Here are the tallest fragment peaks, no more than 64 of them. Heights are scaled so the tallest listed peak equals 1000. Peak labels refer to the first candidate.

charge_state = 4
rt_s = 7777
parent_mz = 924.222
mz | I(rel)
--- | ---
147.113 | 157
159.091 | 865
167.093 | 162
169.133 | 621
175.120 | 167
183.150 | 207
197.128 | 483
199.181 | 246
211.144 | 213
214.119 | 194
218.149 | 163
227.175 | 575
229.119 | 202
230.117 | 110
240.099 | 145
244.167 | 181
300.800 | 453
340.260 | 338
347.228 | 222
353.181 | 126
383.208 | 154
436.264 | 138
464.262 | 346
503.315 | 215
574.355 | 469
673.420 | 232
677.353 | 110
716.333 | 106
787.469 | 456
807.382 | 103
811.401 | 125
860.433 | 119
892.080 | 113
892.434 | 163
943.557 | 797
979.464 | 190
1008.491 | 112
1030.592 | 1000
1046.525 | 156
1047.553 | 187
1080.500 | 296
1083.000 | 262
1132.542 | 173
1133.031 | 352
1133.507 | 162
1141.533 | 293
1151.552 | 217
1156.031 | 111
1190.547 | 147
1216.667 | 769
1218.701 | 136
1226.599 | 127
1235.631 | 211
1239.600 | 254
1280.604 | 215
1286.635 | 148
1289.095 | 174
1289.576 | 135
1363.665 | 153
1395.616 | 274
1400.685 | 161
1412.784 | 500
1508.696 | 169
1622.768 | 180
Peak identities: 147.113 [y1 +K]; 347.228 [y3 +SL]; 503.315 [y5 +GV]; 574.355 [y6 +A]; 673.420 [y7 +V]; 787.469 [y8 +N]; 943.557 [y10 +GV]; 1030.592 [y11 +S]; 1216.667 [y12 +W]; 1412.784 [y14 +PV]; 860.433 [y25^3+]; 464.262 [b4]; 1400.685 [b12]; 1141.533 [b21^2+]; 1239.600 [b23^2+ +PV]; 1083.000 [b20-H2O^2+]; 1132.542 [b21-H2O^2+]; 436.264 [a4]; 169.133 [int(VP-CO)]; 183.150 [int(PL-CO)]; 197.128 [int(VP)]; 211.144 [int(PL)]; 214.119 [int(VN)]; 383.208 [int(PVW)]; 159.091 [immonium W]
Potential peptides:
  LGVH[+57.0215]PLSC[+57.0215]HGWVLGEHGDSSVPVWSGVNVAGVSLK - unlikely, 35%
  something unlisted - likely, 65%
Observed mass: 3692.859 Da

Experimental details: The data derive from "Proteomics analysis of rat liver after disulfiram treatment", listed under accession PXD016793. Organism(s): Rattus norvegicus. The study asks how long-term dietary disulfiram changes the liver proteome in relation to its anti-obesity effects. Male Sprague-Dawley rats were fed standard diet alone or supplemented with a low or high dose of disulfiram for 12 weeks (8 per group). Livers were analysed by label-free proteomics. The sample: strain: Sprague-Dawley; material: liver; treatment: none (standard diet alone); dose: 0 mg/kg body weight; medium: standard diet; time: 12 weeks. Protease used: trypsin. The mass spectrometer used was Q Exactive, with HCD as the fragmentation method.